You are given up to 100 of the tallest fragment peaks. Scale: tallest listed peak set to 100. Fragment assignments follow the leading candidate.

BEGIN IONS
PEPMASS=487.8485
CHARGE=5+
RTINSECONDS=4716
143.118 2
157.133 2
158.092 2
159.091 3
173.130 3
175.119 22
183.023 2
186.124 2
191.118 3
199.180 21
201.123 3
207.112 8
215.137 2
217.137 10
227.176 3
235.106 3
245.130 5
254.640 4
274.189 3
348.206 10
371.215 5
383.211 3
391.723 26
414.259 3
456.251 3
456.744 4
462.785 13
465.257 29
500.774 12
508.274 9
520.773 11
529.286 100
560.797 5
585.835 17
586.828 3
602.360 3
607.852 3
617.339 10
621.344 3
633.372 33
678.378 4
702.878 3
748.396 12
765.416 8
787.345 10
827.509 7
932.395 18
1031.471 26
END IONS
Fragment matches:
  175.119 y1+ +R
  348.206 y6++
  391.723 y7++ +S
  465.257 y8++ +F
  500.774 y9++ +A
  529.286 y10++ +G
  621.344 y12++ +AL
  702.878 y13++ +Y
  245.130 b2+ +ML
  932.395 b8+
  1031.471 b9+ +V
  158.092 y1-NH3+
  371.215 y3-NH3+
  508.274 y4-NH3+
  254.640 y4-NH3++
  678.378 y6-NH3+
  765.416 y7-NH3+
  383.211 y7-NH3++
  456.251 y8-H2O++
  456.744 y8-NH3++
  520.773 y10-NH3++
  207.112 b4-NH3++
  217.137 a2+
  186.124 internal GK
  235.106 internal YA
First choice: MLGKEEDEVYALGAFSGLHGRR (99%)
Modifications: none; Precursor error: -0.1 ppm; Share of listed intensity explained: 66%; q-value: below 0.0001; Protein: Vanin 2 (VNN1, A0A5F5Q314); Residues: 373-394; Protein's organism: Equus caballus; Order not fixed by the main ion series: M1-L2, G3-E8, A11-L12, G17-R21

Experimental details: The sample was obtained from Equus caballus. Proteins were proteolysed with trypsin. Fragmentation was done with HCD.